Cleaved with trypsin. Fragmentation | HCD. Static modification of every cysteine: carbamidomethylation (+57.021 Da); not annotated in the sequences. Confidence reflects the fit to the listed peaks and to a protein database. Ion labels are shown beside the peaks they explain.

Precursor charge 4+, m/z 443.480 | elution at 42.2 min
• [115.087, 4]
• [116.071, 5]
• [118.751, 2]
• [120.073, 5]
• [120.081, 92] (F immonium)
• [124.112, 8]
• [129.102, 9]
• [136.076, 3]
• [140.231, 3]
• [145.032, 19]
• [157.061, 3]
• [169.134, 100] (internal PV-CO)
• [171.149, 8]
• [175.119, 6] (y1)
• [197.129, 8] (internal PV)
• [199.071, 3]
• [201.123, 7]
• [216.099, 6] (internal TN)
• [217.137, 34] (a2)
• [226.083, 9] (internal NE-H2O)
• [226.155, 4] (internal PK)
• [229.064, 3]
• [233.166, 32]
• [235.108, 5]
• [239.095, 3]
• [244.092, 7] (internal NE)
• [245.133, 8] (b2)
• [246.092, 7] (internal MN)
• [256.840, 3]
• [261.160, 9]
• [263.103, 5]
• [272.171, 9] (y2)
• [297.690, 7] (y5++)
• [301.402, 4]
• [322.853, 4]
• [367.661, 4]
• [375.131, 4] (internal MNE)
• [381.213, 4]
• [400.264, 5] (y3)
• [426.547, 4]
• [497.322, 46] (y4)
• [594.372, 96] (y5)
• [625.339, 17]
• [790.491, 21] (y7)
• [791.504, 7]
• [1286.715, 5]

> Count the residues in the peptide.
Its length is 15 residues.

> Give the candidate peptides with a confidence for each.
LMNEFTNMPVPPKPR [confident, 99%]

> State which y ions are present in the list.
y1, y2, y3, y4, y5 and y7.

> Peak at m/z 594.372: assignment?
The ion y5 gives the peak at m/z 594.372; it corresponds to the last 5 residues (PPKPR), charge 1+.